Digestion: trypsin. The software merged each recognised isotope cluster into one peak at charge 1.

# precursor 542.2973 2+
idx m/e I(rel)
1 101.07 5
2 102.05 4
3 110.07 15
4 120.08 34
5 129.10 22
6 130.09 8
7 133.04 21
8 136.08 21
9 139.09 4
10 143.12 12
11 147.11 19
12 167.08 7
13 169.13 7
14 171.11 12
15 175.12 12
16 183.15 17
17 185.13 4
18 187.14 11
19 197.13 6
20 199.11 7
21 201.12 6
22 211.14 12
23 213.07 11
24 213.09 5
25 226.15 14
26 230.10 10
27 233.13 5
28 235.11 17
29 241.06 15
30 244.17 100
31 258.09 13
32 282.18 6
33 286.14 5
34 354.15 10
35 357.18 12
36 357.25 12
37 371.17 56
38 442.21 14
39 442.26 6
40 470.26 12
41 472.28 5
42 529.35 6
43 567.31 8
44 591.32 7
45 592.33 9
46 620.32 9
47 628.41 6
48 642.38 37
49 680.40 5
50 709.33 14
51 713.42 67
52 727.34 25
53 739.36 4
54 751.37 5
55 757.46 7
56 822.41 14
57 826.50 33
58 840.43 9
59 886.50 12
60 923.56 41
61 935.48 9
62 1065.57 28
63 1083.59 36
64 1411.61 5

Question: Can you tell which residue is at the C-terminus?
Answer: Lysine (K)

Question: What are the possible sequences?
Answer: C[Carbamidomethyl]PIAGLDIPK
Est. probability: 99%

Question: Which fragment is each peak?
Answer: [(147.11, "y1"), (244.17, "y2"), (357.25, "y3"), (472.28, "y4"), (642.38, "y6"), (713.42, "y7"), (826.50, "y8"), (923.56, "y9"), (258.09, "b2"), (371.17, "b3"), (442.21, "b4"), (727.34, "b7"), (840.43, "b8"), (129.10, "y1-H2O"), (130.09, "y1-NH3"), (226.15, "y2-H2O"), (709.33, "b7-H2O"), (822.41, "b8-H2O"), (133.04, "a1"), (230.10, "a2"), (1083.59, "precursor"), (143.12, "int(GL-CO)"), (171.11, "int(GL)"), (183.15, "int(PI-CO)"), (185.13, "int(IA)"), (211.14, "int(PI)"), (282.18, "int(PIA)"), (286.14, "int(GLD)"), (357.18, "int(AGLD)"), (567.31, "int(PIAGLD)")]

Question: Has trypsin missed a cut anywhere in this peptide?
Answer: There are none.

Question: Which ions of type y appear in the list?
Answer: y1, y2, y3, y4, y6, y7, y8 and y9.